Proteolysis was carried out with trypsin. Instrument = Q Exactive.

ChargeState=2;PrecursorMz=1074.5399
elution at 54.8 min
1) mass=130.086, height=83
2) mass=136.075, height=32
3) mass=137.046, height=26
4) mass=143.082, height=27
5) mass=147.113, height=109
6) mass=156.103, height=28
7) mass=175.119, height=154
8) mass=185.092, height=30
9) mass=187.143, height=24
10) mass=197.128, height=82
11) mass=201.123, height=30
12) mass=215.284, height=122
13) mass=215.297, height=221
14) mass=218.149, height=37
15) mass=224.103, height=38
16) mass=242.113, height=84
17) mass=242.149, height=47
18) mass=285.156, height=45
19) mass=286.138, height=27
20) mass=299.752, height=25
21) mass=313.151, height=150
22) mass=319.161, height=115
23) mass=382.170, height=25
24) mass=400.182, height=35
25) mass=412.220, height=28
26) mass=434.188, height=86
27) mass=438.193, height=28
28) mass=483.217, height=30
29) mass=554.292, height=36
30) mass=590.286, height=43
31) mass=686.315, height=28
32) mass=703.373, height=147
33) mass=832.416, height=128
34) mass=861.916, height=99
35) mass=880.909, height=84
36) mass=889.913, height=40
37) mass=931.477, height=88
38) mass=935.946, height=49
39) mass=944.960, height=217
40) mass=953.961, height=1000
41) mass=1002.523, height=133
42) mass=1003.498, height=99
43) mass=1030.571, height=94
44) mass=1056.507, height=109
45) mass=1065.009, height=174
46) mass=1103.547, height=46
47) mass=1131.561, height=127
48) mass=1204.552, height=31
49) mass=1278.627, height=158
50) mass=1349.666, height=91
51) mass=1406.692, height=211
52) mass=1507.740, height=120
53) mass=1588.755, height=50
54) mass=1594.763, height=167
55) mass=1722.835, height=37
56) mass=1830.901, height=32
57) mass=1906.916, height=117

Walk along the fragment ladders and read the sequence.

At charge 2+, a precursor m/z of 1074.5399 gives a neutral mass of 2147.065 Da.

Starting from water plus a proton (19.018), the y series reads from the C-terminus:
y1 147.113: +128.095 = K
y3 319.161: +172.048 = perhaps D + G (order unknown)
y4 434.188: +115.027 = D
y5 590.286: +156.098 = R
y6 703.373: +113.087 = L/I
y7 832.416: +129.043 = E
y8 931.477: +99.061 = V
y9 1002.523: +71.046 = A
y10 1131.561: +129.038 = E
y11 1278.627: +147.066 = F
y12 1349.666: +71.039 = A
y13 1406.692: +57.026 = G
y14 1507.740: +101.048 = T
y15 1594.763: +87.023 = S
y? 1722.835: +128.072 = perhaps Q, or A + G (order unknown)
y? 1906.916: +184.081 = perhaps P + S (order unknown)
Step from the final y ion to the whole peptide (MH+): 241.16 = perhaps L/I + Q (order unknown)

The b ladder begins at 1.007 (a proton) and is read from the N-terminus:
b2 143.082: +142.075 = a gap consistent with A + A
b3 242.149: +99.067 = V
b? 554.292: +312.143 = residues left unassigned

That gives (142.075 Da)V(184.081 Da)(128.072 Da)STGAFEAVELRD(172.048 Da)K; these steps do not settle the rest. L = Leu or Ile.

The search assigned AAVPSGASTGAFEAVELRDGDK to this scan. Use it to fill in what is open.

142.075: AA, 142.074 by calculation
184.081: PS, 184.085 by calculation
128.072: GA, 128.059 by calculation
172.048: GD, 172.048 by calculation
Its calculated mass is 2147.049 Da, and the precursor gives 2147.065.

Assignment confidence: 99%
Peaks accounted for:
ion	m/z
y_1-NH3	130.086
b_2	143.082
y_1	147.113
PS internal	185.092
VP internal	197.128
PSG-H2O internal	224.103
PSG internal	242.113
b_3	242.149
PSGA internal	313.151
y_3	319.161
PSGAS internal	400.182
y_4	434.188
b_7	554.292
y_5	590.286
y_6	703.373
y_7	832.416
y_17^2	861.916
y_8	931.477
y_19-H2O^2	944.960
y_19^2	953.961
y_9	1002.523
y_20^2	1003.498
y_10	1131.561
y_11	1278.627
y_12	1349.666
y_13	1406.692
y_14	1507.740
y_15	1594.763
y_17	1722.835
y_19	1906.916